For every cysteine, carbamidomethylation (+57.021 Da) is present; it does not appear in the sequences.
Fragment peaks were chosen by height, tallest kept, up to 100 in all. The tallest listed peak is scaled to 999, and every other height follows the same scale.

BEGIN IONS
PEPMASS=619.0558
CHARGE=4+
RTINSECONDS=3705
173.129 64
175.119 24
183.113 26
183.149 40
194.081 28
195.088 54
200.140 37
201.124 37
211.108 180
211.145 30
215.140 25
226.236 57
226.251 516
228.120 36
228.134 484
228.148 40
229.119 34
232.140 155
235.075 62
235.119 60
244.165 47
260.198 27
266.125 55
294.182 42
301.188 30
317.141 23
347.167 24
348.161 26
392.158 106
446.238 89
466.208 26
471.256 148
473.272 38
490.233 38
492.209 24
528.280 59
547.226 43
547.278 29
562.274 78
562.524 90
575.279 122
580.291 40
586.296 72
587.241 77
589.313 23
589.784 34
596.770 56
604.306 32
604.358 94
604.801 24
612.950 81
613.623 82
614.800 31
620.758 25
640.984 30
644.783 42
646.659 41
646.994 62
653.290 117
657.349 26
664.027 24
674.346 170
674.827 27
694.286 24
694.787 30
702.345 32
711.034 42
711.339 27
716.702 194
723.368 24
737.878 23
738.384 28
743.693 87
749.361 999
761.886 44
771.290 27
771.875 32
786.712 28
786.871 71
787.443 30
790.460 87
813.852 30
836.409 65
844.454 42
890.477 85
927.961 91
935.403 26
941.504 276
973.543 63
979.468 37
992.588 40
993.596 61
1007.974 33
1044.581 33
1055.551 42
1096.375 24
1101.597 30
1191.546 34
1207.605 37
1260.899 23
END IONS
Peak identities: 175.119: y(1); 183.149: PL-CO internal; 200.140: a(2); 201.124: VE-CO internal; 211.108: b(2)-NH3; 211.145: PL internal; 228.134: b(2); 229.119: VE internal; 232.140: y(2); 347.167: y(3); 392.158: PLT(ph) internal; 446.238: y(4); 471.256: y(9)(2+); 528.280: y(10)(2+); 562.274: y(20)(4+); 562.524: y(20)(4+) M+1; 575.279: y(5); 614.800: parent-NH3(4+); 674.346: y(6); 749.361: y(20)(3+); 771.875: y(14)(2+); 844.454: y(8); 927.961: y(17)(2+); 941.504: y(9); 1055.551: y(10)
Candidate: VQPLT(ph)PSKDDEKNPGLVEVDGR - probable, 95%
Mods: phosphorylation on T5 | Elemental formula: C102H170N29O40P | Error: +1.8 ppm | Cleavages seen: 12 of 21 | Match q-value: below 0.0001 | Observed mass: 2472.194 Da

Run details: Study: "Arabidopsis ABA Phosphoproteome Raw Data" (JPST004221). The analysed material came from Arabidopsis thaliana. Cleavage enzyme: trypsin. MS2 spectra: HCD, acquired on Q Exactive.